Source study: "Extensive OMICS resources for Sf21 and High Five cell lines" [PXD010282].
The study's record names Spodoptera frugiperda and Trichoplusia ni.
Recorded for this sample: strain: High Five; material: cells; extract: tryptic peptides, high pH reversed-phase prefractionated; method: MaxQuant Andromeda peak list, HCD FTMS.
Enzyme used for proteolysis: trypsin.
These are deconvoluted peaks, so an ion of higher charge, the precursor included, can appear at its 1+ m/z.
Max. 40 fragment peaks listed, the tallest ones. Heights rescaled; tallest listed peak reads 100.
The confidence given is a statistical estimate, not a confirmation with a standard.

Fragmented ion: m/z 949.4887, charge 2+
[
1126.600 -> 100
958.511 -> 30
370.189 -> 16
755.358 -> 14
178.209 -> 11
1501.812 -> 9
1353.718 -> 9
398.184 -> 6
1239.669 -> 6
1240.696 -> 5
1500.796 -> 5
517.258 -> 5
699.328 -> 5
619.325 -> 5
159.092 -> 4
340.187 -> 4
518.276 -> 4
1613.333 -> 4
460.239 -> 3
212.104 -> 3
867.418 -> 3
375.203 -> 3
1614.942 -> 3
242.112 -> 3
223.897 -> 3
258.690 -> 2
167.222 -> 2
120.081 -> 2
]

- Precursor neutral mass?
  Using (m/z − 1.00728) × 2, the mass is 1896.963 Da.

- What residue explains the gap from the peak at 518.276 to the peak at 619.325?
  For a gap of 101.049, the match is threonine (T), with residue mass 101.048.

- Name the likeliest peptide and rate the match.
  GPGWFNLPAPEITEELK (99%)

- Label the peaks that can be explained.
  {"y4": 518.276, "y5": 619.325, "y8": 958.511, "y10": 1126.600, "y11": 1239.669, "y12": 1353.718, "y13": 1500.796, "b3": 212.104, "b4": 398.184, "b7-NH3": 755.358, "a4": 370.189, "int PEI": 340.187, "int FNL": 375.203, "F immonium": 120.081, "W immonium": 159.092, "y13 iso1": 1501.812}

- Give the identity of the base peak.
  The annotation at m/z 1126.600 is y10, which stands for the last 10 residues (PAPEITEELK), charge 1+.

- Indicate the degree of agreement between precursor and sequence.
  Against the calculated m/z of 949.4884, the error is +0.4 ppm.

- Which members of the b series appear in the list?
  b3 and b4.